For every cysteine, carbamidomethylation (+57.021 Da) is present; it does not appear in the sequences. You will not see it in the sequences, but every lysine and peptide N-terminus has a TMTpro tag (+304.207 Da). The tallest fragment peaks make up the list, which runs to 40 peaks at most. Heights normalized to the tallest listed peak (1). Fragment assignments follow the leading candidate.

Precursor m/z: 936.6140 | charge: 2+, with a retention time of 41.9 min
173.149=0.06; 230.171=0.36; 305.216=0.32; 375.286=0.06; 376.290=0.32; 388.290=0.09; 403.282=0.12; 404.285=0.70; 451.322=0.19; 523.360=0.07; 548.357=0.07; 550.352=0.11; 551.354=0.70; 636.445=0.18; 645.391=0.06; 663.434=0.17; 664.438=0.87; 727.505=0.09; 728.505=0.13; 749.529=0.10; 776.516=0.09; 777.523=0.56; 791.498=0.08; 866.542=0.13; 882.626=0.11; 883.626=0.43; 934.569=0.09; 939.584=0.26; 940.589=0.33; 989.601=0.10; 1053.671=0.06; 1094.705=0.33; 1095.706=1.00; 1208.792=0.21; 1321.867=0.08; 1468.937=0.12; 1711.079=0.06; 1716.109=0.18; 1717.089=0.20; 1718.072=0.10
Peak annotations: 451.32: y1, 883.63: y2, 1095.71: y4, 548.36: y4++, 1208.79: y5, 1321.87: y6, 1468.94: y7, 404.29: b1, 551.35: b2, 664.44: b3, 777.52: b4, 989.60: b6, 376.29: a1, 523.36: a2, 636.45: a3, 749.53: a4, 645.39: internal PDK, 305.22: cleaved tag
Sequences that fit:
- VFLLPDKK (almost certain, 99%)
Modifications: only the fixed ones
Mass error: +3.7 ppm
Share of listed intensity explained: 65%
Bond coverage: 6 of 7
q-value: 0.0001

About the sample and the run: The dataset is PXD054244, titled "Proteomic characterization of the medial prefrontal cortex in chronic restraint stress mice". Organism(s): Mus musculus. Recorded for this sample: material: medial prefrontal cortex. The proteins were cleaved with trypsin. The spectra were recorded on Orbitrap Fusion Lumos.